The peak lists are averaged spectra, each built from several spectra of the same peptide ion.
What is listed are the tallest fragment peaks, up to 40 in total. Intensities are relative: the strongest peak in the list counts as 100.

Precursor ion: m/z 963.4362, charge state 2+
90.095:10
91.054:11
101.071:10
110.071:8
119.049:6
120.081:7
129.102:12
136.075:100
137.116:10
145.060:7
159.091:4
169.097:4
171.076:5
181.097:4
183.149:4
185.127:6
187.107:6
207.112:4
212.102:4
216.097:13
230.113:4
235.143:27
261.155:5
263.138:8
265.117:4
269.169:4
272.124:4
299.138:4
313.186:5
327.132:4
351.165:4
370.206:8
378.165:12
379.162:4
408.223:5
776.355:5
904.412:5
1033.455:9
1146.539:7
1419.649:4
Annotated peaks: 313.186 -> y2+ +R[Label:13C(6)15N(4)]Q; 370.206 -> y3+ +G; 776.355 -> y6+ +NYE; 904.412 -> y7+ +Q; 1033.455 -> y8+ +E; 1146.539 -> y9+ +I; 1419.649 -> y11+ +SW; 145.060 -> b2+ +SG; 216.097 -> b3+ +A; 379.162 -> b4+ +Y; 351.165 -> a4+; 101.071 -> immonium Q; 136.075 -> immonium Y; 159.091 -> immonium W
Sequences that fit: {"SGAYQSWIEQNYEGR[Label:13C(6)15N(4)]Q": "very high"}
Chemical formula: C77[13C]6H118N20[15N]4O29
Theoretical neutral mass: 1924.8579 Da
Share of listed intensity explained: 51%
Protein: dTDP-glucose 4,6-dehydratase 1 (rfbB, P37759)
Organism: Escherichia coli

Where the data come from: Taxon: Escherichia coli. The fragmentation method was HCD.